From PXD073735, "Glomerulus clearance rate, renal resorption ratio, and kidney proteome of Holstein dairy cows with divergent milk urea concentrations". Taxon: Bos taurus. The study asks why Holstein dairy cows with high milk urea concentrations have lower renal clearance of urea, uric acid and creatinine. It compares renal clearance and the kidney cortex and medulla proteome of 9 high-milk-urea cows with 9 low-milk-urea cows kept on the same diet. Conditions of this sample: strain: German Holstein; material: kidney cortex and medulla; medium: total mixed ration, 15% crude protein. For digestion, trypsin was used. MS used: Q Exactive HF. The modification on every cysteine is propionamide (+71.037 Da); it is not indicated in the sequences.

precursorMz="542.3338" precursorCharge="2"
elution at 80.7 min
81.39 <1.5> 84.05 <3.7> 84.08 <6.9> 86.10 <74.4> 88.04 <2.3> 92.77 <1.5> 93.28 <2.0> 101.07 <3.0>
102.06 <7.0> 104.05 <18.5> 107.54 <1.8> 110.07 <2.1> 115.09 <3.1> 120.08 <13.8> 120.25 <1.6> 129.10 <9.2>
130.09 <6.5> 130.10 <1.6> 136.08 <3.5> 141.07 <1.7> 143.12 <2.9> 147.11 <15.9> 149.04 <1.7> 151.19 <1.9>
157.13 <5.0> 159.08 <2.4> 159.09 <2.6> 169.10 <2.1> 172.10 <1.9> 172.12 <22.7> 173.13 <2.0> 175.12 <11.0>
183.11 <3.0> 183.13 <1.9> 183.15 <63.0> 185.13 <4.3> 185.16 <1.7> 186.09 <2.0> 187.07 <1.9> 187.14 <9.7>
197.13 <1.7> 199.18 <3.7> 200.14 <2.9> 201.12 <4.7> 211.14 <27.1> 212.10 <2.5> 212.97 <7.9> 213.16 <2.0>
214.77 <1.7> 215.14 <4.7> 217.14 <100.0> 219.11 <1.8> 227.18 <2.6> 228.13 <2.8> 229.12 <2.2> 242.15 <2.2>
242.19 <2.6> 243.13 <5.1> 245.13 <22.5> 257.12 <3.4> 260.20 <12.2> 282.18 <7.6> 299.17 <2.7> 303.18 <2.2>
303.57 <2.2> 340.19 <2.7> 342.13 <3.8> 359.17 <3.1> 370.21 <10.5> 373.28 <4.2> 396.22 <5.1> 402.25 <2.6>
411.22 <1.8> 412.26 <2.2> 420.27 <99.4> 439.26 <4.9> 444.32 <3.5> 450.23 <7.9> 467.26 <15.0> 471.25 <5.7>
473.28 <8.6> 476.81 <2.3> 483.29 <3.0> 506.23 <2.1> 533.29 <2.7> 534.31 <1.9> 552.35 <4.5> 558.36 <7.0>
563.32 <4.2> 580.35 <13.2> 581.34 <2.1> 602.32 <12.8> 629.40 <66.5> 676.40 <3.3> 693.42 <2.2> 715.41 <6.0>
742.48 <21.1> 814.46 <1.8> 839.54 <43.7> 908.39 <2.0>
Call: MLPIANAILK (prob. 99%)
Formula: C50H90N12O12S | Share of listed intensity explained: 73% | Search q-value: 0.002 | Protein match: Solute carrier family 13 (Sodium-dependent dicarboxylate transporter), member 3 (SLC13A3, A1A4I3) | Position in protein: 151-160 | Measured neutral mass: 1082.653 Da | Residues whose order the peaks leave open: none
Marked peaks:
84.08: immonium K-17
86.10: immonium L/I
104.05: immonium M
129.10: y1-18
130.09: y1-17
147.11: y1
157.13: int. IA-28
183.15: int. LP-28
185.13: int. IA
186.09: int. AN
199.18: int. IL-28
211.14: int. LP
217.14: a2
227.18: int. IL
242.19: y2-18
245.13: b2
257.12: int. ANA
260.20: y2
282.18: int. PIA
299.17: int. IAN
370.21: int. IANA
373.28: y3
396.22: int. PIAN
420.27: y8^2
444.32: y4
467.26: int. PIANA
476.81: y9^2
558.36: y5
580.35: int. PIANAI
629.40: y6
742.48: y7
839.54: y8